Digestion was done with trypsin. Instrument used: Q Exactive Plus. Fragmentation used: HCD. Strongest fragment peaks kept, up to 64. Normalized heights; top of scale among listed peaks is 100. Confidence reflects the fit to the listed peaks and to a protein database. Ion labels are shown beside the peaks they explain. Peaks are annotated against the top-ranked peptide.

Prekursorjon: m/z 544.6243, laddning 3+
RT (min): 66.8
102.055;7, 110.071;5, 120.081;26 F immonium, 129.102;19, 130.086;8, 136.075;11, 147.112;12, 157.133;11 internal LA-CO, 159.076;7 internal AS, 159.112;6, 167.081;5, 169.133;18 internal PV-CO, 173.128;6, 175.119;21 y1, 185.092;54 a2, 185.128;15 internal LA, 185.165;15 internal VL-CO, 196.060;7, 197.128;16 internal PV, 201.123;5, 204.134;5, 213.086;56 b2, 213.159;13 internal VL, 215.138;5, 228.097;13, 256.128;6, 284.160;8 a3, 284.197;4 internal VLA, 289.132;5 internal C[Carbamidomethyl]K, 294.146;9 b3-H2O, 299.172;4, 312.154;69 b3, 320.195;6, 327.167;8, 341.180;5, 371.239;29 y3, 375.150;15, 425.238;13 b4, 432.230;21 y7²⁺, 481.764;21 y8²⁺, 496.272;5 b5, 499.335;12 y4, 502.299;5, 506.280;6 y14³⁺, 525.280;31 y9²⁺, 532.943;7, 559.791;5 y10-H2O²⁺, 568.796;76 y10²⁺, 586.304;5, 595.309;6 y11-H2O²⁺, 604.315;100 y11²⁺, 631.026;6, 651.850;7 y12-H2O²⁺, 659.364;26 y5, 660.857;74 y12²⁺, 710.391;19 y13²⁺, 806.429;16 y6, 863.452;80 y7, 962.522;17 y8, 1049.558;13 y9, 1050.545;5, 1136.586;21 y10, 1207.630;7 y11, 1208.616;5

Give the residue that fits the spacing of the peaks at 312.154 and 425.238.
The separation is 113.084, consistent with leucine or isoleucine (L/I) at residue mass 113.084.

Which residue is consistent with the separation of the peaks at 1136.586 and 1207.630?
The residue matching the gap of 71.044 is alanine (A), residue mass 71.037.

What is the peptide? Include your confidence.
DPVLASSVGFC[Carbamidomethyl]KPVR
Confidence: confident
Alternatives: none